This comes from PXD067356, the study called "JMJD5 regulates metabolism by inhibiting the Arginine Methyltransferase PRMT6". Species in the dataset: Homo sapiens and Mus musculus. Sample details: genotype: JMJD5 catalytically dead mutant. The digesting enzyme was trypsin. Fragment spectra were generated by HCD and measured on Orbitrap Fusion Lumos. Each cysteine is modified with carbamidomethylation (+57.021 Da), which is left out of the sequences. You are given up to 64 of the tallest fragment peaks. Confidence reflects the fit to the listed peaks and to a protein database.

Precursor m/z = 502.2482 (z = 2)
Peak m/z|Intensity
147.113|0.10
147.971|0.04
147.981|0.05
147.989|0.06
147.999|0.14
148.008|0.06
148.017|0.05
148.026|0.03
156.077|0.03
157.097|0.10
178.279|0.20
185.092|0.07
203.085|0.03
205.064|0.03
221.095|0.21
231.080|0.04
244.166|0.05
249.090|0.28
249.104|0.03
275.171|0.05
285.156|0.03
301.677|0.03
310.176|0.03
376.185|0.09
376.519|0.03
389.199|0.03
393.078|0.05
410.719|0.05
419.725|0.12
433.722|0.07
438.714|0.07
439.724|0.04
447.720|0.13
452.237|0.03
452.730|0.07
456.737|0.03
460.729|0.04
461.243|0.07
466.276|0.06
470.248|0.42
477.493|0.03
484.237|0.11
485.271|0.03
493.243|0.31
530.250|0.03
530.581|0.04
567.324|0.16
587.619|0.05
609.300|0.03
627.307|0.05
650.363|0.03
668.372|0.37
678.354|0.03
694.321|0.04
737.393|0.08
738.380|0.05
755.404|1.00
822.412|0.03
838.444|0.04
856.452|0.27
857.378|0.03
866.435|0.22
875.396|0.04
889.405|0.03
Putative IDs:
1. M[Oxidation]TSTTRYK (99%)
Theoretical neutral mass: 1002.4804 Da; Mass error: +1.4 ppm; Backbone bonds with an ion: 7 of 7; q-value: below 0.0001; Measured neutral mass: 1002.482 Da
Fragment assignments: 147.11 (y1), 185.09 (b2-CH4SO), 221.10 (a2), 231.08 (b2-H2O), 249.09 (b2), 310.18 (y2), 419.73 (y7-H2O++), 466.28 (y3), 470.25 (precursor-CH4SO++), 493.24 (precursor-H2O++), 567.32 (y4), 650.36 (y5-H2O), 668.37 (y5), 694.32 (b6), 737.39 (y6-H2O), 738.38 (y6-NH3), 755.40 (y6), 838.44 (y7-H2O), 856.45 (y7), 857.38 (b7)